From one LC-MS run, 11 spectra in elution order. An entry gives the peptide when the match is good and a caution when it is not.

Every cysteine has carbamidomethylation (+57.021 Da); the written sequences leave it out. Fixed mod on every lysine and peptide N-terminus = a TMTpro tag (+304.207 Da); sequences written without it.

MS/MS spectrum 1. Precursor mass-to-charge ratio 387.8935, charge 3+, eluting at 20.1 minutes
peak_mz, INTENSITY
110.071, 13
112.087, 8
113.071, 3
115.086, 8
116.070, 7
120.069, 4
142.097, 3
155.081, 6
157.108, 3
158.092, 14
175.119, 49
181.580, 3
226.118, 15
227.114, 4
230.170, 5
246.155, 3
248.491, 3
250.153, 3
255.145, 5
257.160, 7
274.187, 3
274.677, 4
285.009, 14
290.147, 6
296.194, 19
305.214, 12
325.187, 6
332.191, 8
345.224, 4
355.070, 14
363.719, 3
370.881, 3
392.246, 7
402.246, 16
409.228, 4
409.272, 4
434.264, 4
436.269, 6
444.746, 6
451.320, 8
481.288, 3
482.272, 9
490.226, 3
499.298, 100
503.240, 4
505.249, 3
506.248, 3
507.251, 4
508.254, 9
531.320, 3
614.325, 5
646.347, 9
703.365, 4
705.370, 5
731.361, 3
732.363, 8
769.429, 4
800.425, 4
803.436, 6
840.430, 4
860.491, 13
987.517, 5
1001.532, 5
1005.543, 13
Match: SRDPGAVR
How sure: 99%
Modifications: only the fixed ones
Monoisotopic mass: 1160.6587 Da
Matched peaks:
175.119 y1 +R
274.187 y2 +V
345.224 y3 +A
402.246 y4 +G
499.298 y5 +P
250.153 y5 2+
614.325 y6 +D
392.246 b1 +S
274.677 b2 2+ +R
332.191 b3 2+ +D
409.228 b5 2+ +PG
444.746 b6 2+ +A
157.108 y1-H2O
158.092 y1-NH3
257.160 y2-NH3
482.272 y5-NH3
531.320 b2-NH3
646.347 b3-NH3
800.425 b5-NH3
155.081 int PG
226.118 int PGA
325.187 int PGAV
112.087 R-NH3 immonium
305.214 intact tag

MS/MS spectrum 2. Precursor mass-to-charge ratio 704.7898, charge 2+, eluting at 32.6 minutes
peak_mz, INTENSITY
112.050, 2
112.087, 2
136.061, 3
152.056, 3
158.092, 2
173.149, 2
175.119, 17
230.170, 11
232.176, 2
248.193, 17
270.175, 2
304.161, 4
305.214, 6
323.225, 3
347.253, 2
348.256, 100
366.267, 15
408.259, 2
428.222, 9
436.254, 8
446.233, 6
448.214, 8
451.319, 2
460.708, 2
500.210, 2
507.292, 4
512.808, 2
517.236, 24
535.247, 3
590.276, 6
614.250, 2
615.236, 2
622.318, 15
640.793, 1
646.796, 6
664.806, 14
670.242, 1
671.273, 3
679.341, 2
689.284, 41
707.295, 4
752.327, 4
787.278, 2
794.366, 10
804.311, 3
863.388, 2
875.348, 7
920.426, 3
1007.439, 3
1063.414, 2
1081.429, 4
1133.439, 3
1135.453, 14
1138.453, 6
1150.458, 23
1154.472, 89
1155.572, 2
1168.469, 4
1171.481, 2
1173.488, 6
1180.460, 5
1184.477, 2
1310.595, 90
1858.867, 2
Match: MADGDS(+79.97)GSER
How sure: 99%
Modifications: phosphorylation on S6
Monoisotopic mass: 1407.5662 Da
Matched peaks:
175.119 y1 +R
304.161 y2 +E
448.214 y4 +GS
436.254 b1 +M
507.292 b2 +A
622.318 b3 +D
679.341 b4 +G
794.366 b5 +D
158.092 y1-NH3
517.236 y5-H3PO4
689.284 y7-H3PO4
804.311 y8-H3PO4
875.348 y9-H3PO4
863.388 b6-H3PO4
1007.439 b8-H3PO4
408.259 a1
112.087 R-NH3 immonium
305.214 intact tag

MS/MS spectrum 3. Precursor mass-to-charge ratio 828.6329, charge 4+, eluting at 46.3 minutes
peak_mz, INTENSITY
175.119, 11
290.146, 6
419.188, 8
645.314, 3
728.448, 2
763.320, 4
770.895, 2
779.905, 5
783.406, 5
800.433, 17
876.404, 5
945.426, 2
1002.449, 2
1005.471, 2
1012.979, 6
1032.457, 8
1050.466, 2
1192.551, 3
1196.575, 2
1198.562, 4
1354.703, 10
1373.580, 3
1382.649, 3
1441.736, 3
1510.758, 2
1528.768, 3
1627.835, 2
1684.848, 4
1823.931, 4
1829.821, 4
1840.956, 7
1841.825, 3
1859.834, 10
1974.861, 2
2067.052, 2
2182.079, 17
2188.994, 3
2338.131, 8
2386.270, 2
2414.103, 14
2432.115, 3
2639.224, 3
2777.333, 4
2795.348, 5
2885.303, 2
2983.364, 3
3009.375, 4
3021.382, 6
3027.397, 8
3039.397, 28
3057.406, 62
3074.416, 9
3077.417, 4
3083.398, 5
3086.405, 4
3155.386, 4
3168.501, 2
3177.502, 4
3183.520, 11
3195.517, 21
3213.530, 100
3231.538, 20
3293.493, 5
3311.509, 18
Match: SHRDPQTLDSSVGRPEDSS(+79.97)LTQDEDR
How sure: 85%
Runners-up: SHRDPQTLDSSVGRPEDS(+79.97)SLTQDEDR, probability 15%
Modifications: phosphorylation on S19
Monoisotopic mass: 3310.5024 Da
Matched peaks, assuming the first:
175.119 y1 +R
290.146 y2 +D
419.188 y3 +E
763.320 y6 +TQD
876.404 y7 +L
800.433 b4
1354.703 b9
1441.736 b10 +S
1528.768 b11 +S
1627.835 b12 +V
1684.848 b13 +G
1840.956 b14 +R
2067.052 b16 +PE
2182.079 b17 +D
945.426 y8-H3PO4
1032.457 y9-H3PO4
1373.580 y12-H3PO4
1859.834 y17-H3PO4
1974.861 y18-H3PO4
2188.994 y20-H3PO4
2414.103 y22-H3PO4
783.406 b4-NH3
1510.758 b11-H2O
1823.931 b14-NH3
2338.131 b19-H3PO4
2795.348 b23-H3PO4
3039.397 b25-H3PO4
3311.509 prec

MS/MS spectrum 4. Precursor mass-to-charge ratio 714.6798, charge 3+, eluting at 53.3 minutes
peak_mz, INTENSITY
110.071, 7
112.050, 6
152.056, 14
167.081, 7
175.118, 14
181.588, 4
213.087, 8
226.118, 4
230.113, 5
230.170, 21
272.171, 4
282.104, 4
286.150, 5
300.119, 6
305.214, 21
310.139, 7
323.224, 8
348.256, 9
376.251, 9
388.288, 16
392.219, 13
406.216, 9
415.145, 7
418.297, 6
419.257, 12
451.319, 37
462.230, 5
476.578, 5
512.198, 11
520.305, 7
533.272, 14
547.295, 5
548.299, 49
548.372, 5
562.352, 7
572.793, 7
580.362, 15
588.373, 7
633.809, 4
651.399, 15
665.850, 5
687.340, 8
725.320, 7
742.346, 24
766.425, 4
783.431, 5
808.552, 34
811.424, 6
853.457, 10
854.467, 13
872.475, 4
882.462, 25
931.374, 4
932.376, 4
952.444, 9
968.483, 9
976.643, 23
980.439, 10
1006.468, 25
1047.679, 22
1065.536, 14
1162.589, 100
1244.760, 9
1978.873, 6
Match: NEPS(+79.97)PAPPDSDAEK
How sure: 99%
Modifications: phosphorylation on S4
Monoisotopic mass: 2141.0175 Da
Matched peaks:
451.319 y1 +K
580.362 y2 +E
651.399 y3 +A
766.425 y4 +D
853.457 y5 +S
968.483 y6 +D
1065.536 y7 +P
533.272 y7 2+
1162.589 y8 +P
665.850 y10 2+ +PA
419.257 b1 +N
548.299 b2 +E
980.439 b6
562.352 y2-H2O
572.793 y8-H2O 2+
811.424 b5-H3PO4
882.462 b6-H3PO4
520.305 a2
952.444 a6
213.087 int PD
300.119 int PDS
310.139 int PPD
415.145 int PDSD
512.198 int PPDSD
305.214 intact tag

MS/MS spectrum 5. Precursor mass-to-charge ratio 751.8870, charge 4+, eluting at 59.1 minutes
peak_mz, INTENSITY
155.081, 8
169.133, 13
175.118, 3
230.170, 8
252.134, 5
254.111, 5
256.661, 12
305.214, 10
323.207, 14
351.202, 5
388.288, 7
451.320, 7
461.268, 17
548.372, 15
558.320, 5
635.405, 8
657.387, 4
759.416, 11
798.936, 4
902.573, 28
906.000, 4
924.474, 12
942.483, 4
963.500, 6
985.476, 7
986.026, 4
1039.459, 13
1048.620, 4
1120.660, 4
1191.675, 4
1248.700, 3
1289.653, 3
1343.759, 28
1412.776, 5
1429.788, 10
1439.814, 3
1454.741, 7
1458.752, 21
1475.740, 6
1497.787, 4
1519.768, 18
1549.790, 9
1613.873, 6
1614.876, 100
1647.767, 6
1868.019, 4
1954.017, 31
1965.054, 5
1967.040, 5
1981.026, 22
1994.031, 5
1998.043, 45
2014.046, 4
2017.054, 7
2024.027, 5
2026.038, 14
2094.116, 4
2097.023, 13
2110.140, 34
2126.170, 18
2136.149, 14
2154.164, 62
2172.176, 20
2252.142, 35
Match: SS(+79.97)PPATDPGPVPSSPSQEPPTKR
How sure: 85%
Runners-up: S(+79.97)SPPATDPGPVPSSPSQEPPTKR, probability 10%
Modifications: phosphorylation on S2
Monoisotopic mass: 3003.5200 Da
Matched peaks, assuming the first:
175.118 y1 +R
902.573 y5
1343.759 y9
759.416 y11 2+ +SS
1614.876 y12 +P
906.000 y14 2+ +PV
1868.019 y15 +G
1965.054 y16 +P
1412.776 y10-H2O
798.936 y12-H2O 2+
461.268 b2-H3PO4
558.320 b3-H3PO4
942.483 b7-H3PO4
252.134 int PGP
351.202 int PGPV
305.214 intact tag

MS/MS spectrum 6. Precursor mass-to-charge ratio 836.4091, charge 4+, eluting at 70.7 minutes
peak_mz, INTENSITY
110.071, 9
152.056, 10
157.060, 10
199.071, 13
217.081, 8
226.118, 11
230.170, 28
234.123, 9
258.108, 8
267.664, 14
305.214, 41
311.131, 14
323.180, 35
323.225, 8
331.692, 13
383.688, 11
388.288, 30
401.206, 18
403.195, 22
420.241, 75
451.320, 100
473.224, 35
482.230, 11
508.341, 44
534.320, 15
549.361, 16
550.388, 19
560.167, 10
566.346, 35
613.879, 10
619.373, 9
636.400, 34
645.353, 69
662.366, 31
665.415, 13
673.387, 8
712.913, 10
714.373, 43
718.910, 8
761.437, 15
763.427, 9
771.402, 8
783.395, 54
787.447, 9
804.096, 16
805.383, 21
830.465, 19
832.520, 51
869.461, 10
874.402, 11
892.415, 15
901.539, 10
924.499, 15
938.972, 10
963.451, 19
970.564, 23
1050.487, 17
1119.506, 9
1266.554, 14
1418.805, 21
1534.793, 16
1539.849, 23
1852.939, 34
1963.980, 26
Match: DPQCSASSELSGPSTPLHTSS(+79.97)PVQGK
How sure: 80%
Runners-up: DPQCSASSELSGPSTPLHTS(+79.97)SPVQGK, probability 10%; DPQCSASSELSGPSTPLHT(+79.97)SSPVQGK, probability 5%
Matched peaks, assuming the first:
451.320 y1 +K
508.341 y2 +G
636.400 y3 +Q
832.520 y5 +PV
1534.793 y11
938.972 y15 2+
1963.980 y16 +S
420.241 b1 +D
645.353 b3 +PQ
805.383 b4 +C
892.415 b5 +S
963.451 b6 +A
1050.487 b7 +S
1266.554 b9 +SE
619.373 y3-NH3
901.539 y6-H3PO4
718.910 y11-H3PO4 2+
874.402 b5-H2O
1119.506 b8-H2O
199.071 int SE-H2O
217.081 int SE
226.118 int PQ
110.071 H immonium
305.214 intact tag

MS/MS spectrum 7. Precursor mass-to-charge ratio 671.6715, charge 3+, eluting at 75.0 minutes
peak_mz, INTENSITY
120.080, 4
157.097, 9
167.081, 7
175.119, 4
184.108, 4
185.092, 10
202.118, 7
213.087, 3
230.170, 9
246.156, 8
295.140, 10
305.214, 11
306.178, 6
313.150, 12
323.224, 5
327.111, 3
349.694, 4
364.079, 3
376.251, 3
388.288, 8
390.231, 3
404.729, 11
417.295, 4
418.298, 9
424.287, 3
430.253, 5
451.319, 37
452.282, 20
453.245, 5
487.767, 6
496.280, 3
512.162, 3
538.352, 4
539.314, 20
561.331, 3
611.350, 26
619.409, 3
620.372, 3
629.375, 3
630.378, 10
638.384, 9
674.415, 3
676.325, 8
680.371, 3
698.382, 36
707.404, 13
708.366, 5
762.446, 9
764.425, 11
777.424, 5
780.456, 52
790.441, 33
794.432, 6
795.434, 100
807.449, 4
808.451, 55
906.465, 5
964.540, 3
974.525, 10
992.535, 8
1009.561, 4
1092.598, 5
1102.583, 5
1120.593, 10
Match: FSVS(+79.97)TPSQPSCK
How sure: 60%
Runners-up: FSVST(+79.97)PSQPSCK, probability 35%
Matched peaks, assuming the first:
451.319 y1 +K
611.350 y2 +C
306.178 y2 2+
698.382 y3 +S
349.694 y3 2+
795.434 y4 +P
452.282 b1 +F
539.314 b2 +S
638.384 b3 +V
680.371 y3-H2O
777.424 y4-H2O
906.465 y5-NH3
453.245 y5-H2O 2+
620.372 b3-H2O
707.404 b4-H3PO4
808.451 b5-H3PO4
992.535 b7-H3PO4
1120.593 b8-H3PO4
424.287 a1
157.097 int PS-CO
167.081 int PS-H2O
185.092 int PS
295.140 int PSQ-H2O
313.150 int PSQ
120.080 F immonium
305.214 intact tag

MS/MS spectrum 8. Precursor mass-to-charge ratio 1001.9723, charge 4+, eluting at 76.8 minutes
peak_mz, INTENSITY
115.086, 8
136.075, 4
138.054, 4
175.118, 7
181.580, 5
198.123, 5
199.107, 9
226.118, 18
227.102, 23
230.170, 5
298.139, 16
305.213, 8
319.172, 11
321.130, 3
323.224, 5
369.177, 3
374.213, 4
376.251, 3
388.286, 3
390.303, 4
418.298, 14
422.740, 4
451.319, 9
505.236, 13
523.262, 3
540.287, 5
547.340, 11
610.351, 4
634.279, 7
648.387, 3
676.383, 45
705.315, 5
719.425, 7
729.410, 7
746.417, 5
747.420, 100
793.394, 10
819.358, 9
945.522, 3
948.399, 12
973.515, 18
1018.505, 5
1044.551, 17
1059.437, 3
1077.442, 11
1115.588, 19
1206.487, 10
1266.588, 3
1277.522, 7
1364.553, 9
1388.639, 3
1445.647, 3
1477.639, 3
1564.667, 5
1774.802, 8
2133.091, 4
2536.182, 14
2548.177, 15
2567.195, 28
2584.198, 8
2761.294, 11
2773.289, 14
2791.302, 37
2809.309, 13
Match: IEEAPEAAPQPSQARPSS(+79.97)PISLSAEEENAEGEGSR
How sure: 65%
Runners-up: IEEAPEAAPQPS(+79.97)QARPSSPISLSAEEENAEGEGSR, probability 20%; IEEAPEAAPQPSQARPS(+79.97)SPISLSAEEENAEGEGSR, probability 10%
Matched peaks, assuming the first:
175.118 y1 +R
319.172 y3 +GS
505.236 y5 +GE
634.279 y6 +E
705.315 y7 +A
819.358 y8 +N
948.399 y9 +E
1077.442 y10 +E
1206.487 y11 +E
1277.522 y12 +A
1364.553 y13 +S
1477.639 y14 +L
1564.667 y15 +S
1774.802 y17 +PI
1445.647 y27 2+
418.298 b1 +I
547.340 b2 +E
676.383 b3 +E
747.420 b4 +A
973.515 b6 +PE
1044.551 b7 +A
1115.588 b8 +A
1059.437 y10-H2O
2567.195 y25-H3PO4
729.410 b4-H2O
2133.091 b18-H3PO4
390.303 a1
648.387 a3
719.425 a4
945.522 a6
198.123 int PQ-CO
199.107 int PE-CO
226.118 int PQ
227.102 int PE
298.139 int EAP
369.177 int APEA
540.287 int PSQAR
305.213 intact tag

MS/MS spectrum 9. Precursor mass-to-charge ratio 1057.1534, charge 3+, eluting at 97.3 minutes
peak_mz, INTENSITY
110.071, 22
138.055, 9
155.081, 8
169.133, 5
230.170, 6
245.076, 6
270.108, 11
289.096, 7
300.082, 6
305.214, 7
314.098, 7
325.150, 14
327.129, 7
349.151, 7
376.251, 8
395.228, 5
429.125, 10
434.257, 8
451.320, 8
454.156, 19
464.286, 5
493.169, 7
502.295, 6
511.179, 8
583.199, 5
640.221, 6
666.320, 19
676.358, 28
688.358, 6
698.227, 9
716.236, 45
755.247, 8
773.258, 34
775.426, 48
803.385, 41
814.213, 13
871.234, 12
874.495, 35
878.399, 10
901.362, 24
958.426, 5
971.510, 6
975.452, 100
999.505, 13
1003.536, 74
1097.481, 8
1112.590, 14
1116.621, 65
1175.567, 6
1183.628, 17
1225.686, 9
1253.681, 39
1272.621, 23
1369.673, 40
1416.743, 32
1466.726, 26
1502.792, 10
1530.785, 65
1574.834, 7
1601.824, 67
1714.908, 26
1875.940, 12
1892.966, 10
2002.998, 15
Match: AGS(+79.97)GEDPVLAPSGT(+79.97)PPPSIPPDETFGGR
How sure: 75%
Runners-up: AGS(+79.97)GEDPVLAPS(+79.97)GTPPPSIPPDETFGGR, probability 25%
Matched peaks, assuming the first:
666.320 y6
878.399 y8 +PD
975.452 y9 +P
1175.567 y11 +SI
1272.621 y12 +P
1369.673 y13 +P
1466.726 y14 +P
376.251 b1 +A
901.362 b6
1097.481 b8 +PV
325.150 y6-NH3 2+
958.426 y9-NH3
502.295 b3-H3PO4
688.358 b5-H3PO4
803.385 b6-H3PO4
999.505 b8-H3PO4
1112.590 b9-H3PO4
1183.628 b10-H3PO4
395.228 int PPSI
305.214 intact tag

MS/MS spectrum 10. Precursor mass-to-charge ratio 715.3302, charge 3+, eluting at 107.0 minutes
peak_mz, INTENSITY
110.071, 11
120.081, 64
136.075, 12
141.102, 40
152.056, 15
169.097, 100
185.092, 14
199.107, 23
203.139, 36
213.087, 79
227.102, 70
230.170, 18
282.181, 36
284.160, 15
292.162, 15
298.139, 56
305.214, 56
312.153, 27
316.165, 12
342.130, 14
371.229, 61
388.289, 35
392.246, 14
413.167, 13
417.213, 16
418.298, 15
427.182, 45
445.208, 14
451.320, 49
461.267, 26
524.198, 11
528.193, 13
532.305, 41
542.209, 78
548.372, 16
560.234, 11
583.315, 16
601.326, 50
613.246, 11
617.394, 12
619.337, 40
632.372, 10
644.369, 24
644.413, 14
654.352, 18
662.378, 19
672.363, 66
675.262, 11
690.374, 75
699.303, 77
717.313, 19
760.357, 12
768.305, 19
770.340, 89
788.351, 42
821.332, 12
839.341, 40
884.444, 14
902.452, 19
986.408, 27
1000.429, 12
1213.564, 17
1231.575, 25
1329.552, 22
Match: SS(+79.97)ASAPDVDDPEAFPALA
How sure: 99%
Modifications: phosphorylation on S2
Monoisotopic mass: 2142.9683 Da
Matched peaks:
203.139 y2 +LA
371.229 y4 +PA
392.246 b1 +S
717.313 b4 +S(+79.97)AS
788.351 b5 +A
1000.429 b7 +PD
1329.552 b10 +VDD
461.267 b2-H3PO4
532.305 b3-H3PO4
619.337 b4-H3PO4
699.303 b4-H2O
690.374 b5-H3PO4
770.340 b5-H2O
902.452 b7-H3PO4
1231.575 b10-H3PO4
760.357 a5
282.181 int PAL
298.139 int PEA
312.153 int PDV
316.165 int AFP
342.130 int DPE
413.167 int DPEA
427.182 int PDVD
445.208 int PEAF
542.209 int PDVDD
120.081 F immonium
305.214 intact tag

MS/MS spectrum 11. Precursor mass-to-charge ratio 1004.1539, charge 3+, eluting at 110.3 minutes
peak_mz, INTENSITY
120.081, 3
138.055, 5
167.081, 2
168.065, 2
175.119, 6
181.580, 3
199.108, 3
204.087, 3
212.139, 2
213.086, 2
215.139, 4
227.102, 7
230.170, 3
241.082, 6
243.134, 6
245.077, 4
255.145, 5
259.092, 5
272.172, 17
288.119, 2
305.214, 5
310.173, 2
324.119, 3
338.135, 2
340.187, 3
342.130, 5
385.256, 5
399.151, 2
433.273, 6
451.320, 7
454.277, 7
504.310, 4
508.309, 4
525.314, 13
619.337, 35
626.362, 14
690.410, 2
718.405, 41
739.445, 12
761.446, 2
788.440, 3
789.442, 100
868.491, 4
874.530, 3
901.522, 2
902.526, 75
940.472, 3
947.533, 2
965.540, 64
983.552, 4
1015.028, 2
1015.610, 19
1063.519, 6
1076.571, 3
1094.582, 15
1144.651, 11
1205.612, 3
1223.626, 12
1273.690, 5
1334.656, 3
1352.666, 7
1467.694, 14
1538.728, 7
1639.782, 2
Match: QADVALLEETADEEEPELTAS(+79.97)LPR
How sure: 99%
Modifications: phosphorylation on S21
Monoisotopic mass: 3009.4392 Da
Matched peaks:
175.119 y1 +R
272.172 y2 +P
385.256 y3 +L
1063.519 y9
433.273 b1 +Q
504.310 b2 +A
619.337 b3 +D
718.405 b4 +V
789.442 b5 +A
902.526 b6 +L
1015.610 b7 +L
1144.651 b8 +E
1273.690 b9 +E
255.145 y2-NH3
454.277 y4-H3PO4
525.314 y5-H3PO4
626.362 y6-H3PO4
739.445 y7-H3PO4
868.491 y8-H3PO4
965.540 y9-H3PO4
1094.582 y10-H3PO4
1223.626 y11-H3PO4
1352.666 y12-H3PO4
1467.694 y13-H3PO4
1538.728 y14-H3PO4
1639.782 y15-H3PO4
690.410 a4
761.446 a5
874.530 a6
199.108 int EP-CO
215.139 int LT
227.102 int EP
241.082 int EE-H2O
243.134 int LE
245.077 int DE
259.092 int EE
288.119 int TAD
340.187 int PEL
305.214 intact tag

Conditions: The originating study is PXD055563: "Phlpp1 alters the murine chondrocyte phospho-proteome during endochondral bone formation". The sample material stems from Mus musculus. Digestion: trypsin. Measurements were performed with Orbitrap Fusion Lumos as the instrument.